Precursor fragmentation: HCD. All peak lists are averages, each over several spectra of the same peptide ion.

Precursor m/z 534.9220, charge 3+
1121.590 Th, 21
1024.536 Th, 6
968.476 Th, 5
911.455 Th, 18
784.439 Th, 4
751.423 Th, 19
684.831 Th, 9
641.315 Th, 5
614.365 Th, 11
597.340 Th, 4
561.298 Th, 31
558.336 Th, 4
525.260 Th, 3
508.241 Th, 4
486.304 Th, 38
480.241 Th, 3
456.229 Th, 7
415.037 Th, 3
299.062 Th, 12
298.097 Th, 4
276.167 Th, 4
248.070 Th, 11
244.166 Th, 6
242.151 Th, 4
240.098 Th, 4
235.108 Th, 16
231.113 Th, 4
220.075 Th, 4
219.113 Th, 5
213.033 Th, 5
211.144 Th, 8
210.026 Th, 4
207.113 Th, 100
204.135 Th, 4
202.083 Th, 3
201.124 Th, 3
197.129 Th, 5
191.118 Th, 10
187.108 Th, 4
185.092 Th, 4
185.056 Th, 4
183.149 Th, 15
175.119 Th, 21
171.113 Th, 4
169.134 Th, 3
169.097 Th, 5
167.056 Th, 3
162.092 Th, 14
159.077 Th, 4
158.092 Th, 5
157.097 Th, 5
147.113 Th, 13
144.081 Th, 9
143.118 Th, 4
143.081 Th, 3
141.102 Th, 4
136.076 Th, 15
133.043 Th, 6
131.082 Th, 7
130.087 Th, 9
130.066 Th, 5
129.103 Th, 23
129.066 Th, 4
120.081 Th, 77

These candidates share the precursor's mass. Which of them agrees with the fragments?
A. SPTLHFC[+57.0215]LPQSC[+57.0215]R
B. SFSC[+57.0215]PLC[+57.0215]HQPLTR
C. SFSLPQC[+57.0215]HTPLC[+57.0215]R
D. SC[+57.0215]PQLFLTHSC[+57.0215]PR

Candidate B, SFSC[+57.0215]PLC[+57.0215]HQPLTR. Ion matches (b and y): 2 for A, 13 for B, 4 for C and 2 for D.

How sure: 99%
Annotated peaks: 175.119 is y1, 276.167 is y2, 486.304 is y4, 614.365 is y5, 751.423 is y6, 911.455 is y7, 456.229 is y7 2+, 1024.536 is y8, 1121.590 is y9, 561.298 is y9 2+, 641.315 is y10 2+, 684.831 is y11 2+, 235.108 is b2, 158.092 is y1-NH3, 597.340 is y5-NH3, 207.113 is a2, 183.149 is internal PL-CO, 211.144 is internal PL, 220.075 is internal SC[+57.0215]-CO, 248.070 is internal SC[+57.0215], 298.097 is internal C[+57.0215]H, 508.241 is internal PLC[+57.0215]H, 120.081 is imm(F), 133.043 is imm(C(cam))